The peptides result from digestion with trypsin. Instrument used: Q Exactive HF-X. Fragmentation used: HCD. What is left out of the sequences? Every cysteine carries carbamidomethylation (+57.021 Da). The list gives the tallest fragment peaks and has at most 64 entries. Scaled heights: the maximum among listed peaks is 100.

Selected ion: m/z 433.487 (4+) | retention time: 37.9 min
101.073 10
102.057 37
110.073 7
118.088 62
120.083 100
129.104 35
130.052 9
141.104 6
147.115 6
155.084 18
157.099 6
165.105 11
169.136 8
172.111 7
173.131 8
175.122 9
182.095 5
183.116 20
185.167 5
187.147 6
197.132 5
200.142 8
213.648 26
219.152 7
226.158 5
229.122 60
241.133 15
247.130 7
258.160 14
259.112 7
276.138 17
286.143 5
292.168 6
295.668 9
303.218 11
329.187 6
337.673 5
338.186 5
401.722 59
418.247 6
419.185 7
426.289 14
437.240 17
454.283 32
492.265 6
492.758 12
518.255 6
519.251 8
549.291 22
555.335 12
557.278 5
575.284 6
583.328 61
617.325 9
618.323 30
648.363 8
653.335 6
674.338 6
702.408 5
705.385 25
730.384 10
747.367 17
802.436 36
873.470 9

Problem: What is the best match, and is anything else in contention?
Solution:
* TRPVEFQAPGVMDRK (very high)

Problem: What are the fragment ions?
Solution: imm. F (120.083), b5 (583.328), int(VE) (229.122), y7²⁺ (401.722), imm. E (102.057), y7 (802.436), y1-H2O (129.104), b4 (454.283), y6 (705.385), y4 (549.291), int(PG) (155.084), int(FQ) (276.138), y8²⁺ (437.240), b2-NH3 (241.133), b2 (258.160), a4 (426.289), y9-NH3²⁺ (492.758), a5 (555.335), y2 (303.218), imm. Q (101.073), y8 (873.470), y5 (648.363), int(PV-CO) (169.136), y3 (418.247), b5²⁺ (292.168), int(GV) (157.099), y9-H2O²⁺ (492.265), y1 (147.115), b3-NH3 (338.186), int(PV) (197.132)